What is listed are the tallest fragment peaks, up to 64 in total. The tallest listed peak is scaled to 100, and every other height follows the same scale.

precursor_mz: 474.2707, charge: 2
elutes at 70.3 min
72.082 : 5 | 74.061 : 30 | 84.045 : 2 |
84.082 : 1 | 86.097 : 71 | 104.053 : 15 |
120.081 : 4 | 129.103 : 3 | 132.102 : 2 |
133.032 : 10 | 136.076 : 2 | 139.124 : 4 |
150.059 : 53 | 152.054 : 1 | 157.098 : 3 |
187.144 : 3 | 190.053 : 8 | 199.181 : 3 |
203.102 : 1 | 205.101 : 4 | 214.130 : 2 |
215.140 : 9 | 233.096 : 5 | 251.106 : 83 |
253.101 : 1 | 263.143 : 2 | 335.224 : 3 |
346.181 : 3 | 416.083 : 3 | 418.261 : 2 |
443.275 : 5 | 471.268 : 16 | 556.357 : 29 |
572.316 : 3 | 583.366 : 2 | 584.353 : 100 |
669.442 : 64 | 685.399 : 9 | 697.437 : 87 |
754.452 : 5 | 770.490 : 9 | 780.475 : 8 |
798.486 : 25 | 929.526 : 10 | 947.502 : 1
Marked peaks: 150.059 is y1 | 251.106 is y2 | 214.130 is b2 | 471.268 is b5 | 584.353 is b6 | 697.437 is b7 | 798.486 is b8 | 233.096 is y2-H2O | 346.181 is y3-H2O | 780.475 is b8-H2O | 443.275 is a5 | 556.357 is a6 | 669.442 is a7 | 770.490 is a8 | 129.103 is internal-GV-CO | 157.098 is internal-GV | 187.144 is internal-IT-CO | 215.140 is internal-IT | 72.082 is immonium V | 74.061 is immonium T | 86.097 is immonium L/I | 104.053 is immonium M
First choice: GRTGVLITM
Assignment confidence: 0.99
Not ruled out: none found
Modified residues: none; Elemental formula: C40H74N12O12S; Precursor error: -0.1 ppm; Matched intensity: 88%; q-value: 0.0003; Neutral mass: 946.527 Da; Order not fixed by the main ion series: G1-R2, T3-V5

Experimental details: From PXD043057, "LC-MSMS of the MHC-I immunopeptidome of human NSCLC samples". Derived from Homo sapiens. No protease digestion was performed before the peptides were measured. The data come from orbitrap.